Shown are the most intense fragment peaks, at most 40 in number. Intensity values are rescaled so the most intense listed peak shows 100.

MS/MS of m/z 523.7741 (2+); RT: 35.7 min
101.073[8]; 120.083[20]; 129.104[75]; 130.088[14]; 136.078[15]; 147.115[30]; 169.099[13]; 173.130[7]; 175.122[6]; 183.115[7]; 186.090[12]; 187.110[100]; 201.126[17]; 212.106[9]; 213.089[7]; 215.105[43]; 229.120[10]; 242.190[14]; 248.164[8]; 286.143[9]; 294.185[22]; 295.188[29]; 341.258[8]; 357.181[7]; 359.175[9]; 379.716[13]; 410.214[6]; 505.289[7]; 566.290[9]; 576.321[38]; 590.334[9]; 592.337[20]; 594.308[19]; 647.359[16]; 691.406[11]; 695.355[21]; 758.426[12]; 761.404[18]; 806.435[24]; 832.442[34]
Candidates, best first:
1. DVANAPNFAK (almost certain)
Mods: none
Formula: C46H71N13O15
Theoretical neutral mass: 1045.5193 Da
Error: +13.7 ppm
Bond coverage: 5 of 9
Measured neutral mass: 1045.534 Da
Explained peaks: [(147.115, "y1"), (576.321, "y5"), (647.359, "y6"), (761.404, "y7"), (832.442, "y8"), (215.105, "b2"), (286.143, "b3"), (129.104, "y1-H2O"), (130.088, "y1-NH3"), (201.126, "y2-NH3"), (187.110, "a2"), (169.099, "int(AP)"), (186.090, "int(AN)"), (212.106, "int(PN)"), (359.175, "int(PNF)"), (120.083, "F immonium")]
Looks chimeric with: AGIDVGSTTVK, charge 2, m/z 524.29; its peaks: b4 357.181, y6 592.337, y7 691.406, y8 806.435

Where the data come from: Recorded for this sample: material: bacterial cells; medium: meat simulation medium; time: exponential growth phase. Cleavage enzyme: trypsin. Instrument: Q Exactive HF-X; fragmentation: HCD.